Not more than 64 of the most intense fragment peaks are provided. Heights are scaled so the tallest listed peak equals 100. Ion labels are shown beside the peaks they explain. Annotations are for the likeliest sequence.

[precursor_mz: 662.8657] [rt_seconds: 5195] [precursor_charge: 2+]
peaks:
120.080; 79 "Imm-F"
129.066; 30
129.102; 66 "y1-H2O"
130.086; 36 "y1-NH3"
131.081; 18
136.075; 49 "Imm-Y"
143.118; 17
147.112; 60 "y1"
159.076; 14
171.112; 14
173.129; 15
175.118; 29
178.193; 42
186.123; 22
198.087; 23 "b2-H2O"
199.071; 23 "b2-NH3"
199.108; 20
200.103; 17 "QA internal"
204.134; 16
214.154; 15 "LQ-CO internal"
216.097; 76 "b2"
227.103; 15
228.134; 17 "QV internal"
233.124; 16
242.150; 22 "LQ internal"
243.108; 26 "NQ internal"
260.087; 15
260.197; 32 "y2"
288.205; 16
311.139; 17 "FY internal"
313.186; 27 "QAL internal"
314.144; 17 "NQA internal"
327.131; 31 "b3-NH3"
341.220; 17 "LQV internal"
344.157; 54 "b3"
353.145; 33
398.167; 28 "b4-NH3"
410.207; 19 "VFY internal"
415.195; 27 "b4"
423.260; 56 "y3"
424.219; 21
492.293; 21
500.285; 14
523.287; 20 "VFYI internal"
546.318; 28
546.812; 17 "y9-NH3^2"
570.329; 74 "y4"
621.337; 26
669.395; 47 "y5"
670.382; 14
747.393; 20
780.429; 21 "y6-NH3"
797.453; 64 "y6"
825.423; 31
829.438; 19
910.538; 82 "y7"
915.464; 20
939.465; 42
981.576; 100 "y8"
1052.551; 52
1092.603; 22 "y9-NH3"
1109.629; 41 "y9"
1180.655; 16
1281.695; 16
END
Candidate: TNQALQVFYIK
Confidence: almost certain, 99%
Other candidates: none
Precursor mass error: -1.4 ppm; Cleavages seen: 9 of 10; From protein: Plexin-C1 (PLXNC1, O60486); Protein positions: 655-665; Protein's organism: Homo sapiens; Residues the ladder does not order: T1-N2

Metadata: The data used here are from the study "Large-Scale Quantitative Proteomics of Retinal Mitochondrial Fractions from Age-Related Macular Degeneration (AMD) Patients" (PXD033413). In terms of species, the sample is from Homo sapiens. Conditions of this sample: material: retinal pigment epithelium, organelle-enriched fraction; clinical group: no AMD (Minnesota Grading System stage 1). Proteins were proteolysed with trypsin. Instrument: Orbitrap Fusion Lumos.